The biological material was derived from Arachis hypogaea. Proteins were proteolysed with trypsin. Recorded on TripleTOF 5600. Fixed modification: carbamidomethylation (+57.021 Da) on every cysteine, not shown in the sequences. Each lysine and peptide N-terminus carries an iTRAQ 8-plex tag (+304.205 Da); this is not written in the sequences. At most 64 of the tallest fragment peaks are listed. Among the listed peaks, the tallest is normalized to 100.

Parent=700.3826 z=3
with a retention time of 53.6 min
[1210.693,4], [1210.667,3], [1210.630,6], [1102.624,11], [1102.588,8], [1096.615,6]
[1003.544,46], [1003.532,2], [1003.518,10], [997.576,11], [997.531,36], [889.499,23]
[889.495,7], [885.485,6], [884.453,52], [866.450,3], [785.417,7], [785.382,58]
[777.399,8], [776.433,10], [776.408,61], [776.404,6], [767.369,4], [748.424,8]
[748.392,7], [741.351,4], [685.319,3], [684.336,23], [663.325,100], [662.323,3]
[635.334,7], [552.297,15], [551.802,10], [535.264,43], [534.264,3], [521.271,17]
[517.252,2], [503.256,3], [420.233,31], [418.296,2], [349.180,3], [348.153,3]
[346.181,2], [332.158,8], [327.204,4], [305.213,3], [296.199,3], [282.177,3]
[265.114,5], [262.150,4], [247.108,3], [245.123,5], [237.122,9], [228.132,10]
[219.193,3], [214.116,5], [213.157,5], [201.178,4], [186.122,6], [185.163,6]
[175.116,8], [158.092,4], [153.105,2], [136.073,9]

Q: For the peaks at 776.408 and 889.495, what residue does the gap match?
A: Spacing 113.087 -> leucine or isoleucine (L/I), residue mass 113.084.

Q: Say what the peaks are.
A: 175.116: y1 +R, 262.150: y2 +S, 349.180: y3 +S, 521.271: y5 +TA, 684.336: y6 +Y, 785.382: y7 +T, 884.453: y8 +V, 997.531: y9 +L, 1096.615: y10 +V, 1210.630: y11 +N, 420.233: b1 +D, 535.264: b2 +D, 663.325: b3 +Q, 776.408: b4 +I, 889.495: b5 +L, 1003.532: b6 +N, 1102.588: b7 +V, 158.092: y1-NH3, 245.123: y2-NH3, 332.158: y3-NH3, 503.256: y5-H2O, 767.369: y7-H2O, 866.450: y8-H2O, 517.252: b2-H2O, 635.334: a3, 185.163: int VL-CO, 186.122: int NV-CO, 213.157: int VL, 214.116: int NV, 228.132: int LN, 327.204: int LNV, 136.073: Y immonium, 305.213: tag ion

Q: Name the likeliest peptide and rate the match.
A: DDQILNVLVTYTASSR (99%)

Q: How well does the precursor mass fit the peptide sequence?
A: theoretical_mz=700.3810; error=+2.2 ppm.

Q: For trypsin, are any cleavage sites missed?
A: Missed sites: 0.

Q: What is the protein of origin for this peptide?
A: Legume lectin domain-containing protein (Ahy_A09g041451, A0A445BCT0), residues 188 to 203 (not unique: other genes encoding it, 1).